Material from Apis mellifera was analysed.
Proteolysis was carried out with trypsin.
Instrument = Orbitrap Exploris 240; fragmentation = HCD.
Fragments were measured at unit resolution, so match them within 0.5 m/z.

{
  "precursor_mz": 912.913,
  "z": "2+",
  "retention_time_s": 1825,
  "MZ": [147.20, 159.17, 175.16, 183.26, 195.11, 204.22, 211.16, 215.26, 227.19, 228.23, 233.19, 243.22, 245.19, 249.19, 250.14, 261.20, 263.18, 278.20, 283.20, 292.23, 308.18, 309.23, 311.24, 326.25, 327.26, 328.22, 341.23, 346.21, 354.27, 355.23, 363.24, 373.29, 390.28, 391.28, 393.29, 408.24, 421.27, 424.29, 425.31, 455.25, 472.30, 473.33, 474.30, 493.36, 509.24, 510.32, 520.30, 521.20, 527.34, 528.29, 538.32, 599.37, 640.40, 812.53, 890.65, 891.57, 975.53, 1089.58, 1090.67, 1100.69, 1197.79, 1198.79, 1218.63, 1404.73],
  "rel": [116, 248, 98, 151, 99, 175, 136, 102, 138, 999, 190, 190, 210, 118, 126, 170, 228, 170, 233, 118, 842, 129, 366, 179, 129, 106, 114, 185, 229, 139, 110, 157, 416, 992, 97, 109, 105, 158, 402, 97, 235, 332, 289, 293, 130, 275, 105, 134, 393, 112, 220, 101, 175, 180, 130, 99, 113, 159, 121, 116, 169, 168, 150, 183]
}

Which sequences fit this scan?
SGYIWENYGDIHGEGK (confidence 0.99)

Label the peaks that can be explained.
  147.20 y1
  159.17 Imm-W
  204.22 y2
  308.18 b3
  373.29 y4-NH3
  390.28 y4
  393.29 a4
  421.27 b4
  510.32 y5-NH3
  527.34 y5
  528.29 y5 13C
  640.40 y6
  812.53 y8
  975.53 y9
  1089.58 y10
  1090.67 y10 13C
  1218.63 y11
  1404.73 y12